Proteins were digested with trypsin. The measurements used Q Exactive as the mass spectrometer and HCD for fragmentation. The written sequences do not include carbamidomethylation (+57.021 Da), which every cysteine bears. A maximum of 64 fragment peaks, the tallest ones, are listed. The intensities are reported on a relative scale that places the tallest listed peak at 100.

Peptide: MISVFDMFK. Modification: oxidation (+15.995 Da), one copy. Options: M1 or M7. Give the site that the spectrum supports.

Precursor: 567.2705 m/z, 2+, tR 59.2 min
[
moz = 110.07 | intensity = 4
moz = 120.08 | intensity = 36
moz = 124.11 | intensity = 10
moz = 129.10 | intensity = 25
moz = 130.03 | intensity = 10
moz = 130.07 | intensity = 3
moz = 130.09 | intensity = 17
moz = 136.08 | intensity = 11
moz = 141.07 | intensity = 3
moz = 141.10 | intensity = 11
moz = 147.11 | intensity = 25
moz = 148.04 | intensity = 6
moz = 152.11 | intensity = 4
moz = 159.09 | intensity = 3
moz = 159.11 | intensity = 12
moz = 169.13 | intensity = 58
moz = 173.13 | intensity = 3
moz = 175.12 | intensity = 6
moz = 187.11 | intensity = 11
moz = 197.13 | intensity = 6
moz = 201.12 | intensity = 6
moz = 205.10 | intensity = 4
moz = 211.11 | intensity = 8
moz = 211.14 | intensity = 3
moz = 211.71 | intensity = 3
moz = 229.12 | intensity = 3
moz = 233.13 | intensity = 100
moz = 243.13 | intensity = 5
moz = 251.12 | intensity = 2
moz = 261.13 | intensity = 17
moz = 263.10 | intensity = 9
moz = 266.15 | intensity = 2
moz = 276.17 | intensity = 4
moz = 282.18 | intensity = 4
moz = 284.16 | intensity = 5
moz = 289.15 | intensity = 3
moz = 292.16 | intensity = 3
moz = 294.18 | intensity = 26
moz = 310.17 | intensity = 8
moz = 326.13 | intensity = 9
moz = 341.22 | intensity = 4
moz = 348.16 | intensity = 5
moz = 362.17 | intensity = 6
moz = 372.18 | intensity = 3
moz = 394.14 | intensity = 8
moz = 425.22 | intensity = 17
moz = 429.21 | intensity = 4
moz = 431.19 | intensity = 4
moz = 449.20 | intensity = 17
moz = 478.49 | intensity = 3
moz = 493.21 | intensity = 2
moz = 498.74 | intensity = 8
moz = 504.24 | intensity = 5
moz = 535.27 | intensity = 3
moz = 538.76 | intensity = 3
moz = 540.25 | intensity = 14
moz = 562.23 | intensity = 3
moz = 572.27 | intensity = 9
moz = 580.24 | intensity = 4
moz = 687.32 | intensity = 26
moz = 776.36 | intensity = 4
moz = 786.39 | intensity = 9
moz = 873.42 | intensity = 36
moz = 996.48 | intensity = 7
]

Looking at y3 at 425.22, y5 at 687.32 and y7 at 873.42, the match is with M1, not with M7. M(ox)ISVFDMFK, with M1 as the site.

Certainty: high
Labelled peaks: 120.08: immonium F; 129.10: y1-H2O; 130.09: y1-NH3; 147.11: y1; 159.11: int(SV-CO); 173.13: int(IS-CO); 187.11: int(SV); 197.13: b2-CH4SO; 201.12: int(IS); 233.13: a2; 261.13: b2; 263.10: int(FD); 276.17: y2-H2O; 284.16: b3-CH4SO; 294.18: y2; 348.16: b3; 362.17: int(VFD); 394.14: int(FDM); 425.22: y3; 429.21: b4-H2O; 449.20: int(SVFD); 493.21: int(VFDM); 535.27: precursor-CH4SO 2+; 540.25: y4; 687.32: y5; 776.36: b7-CH4SO; 786.39: y6; 873.42: y7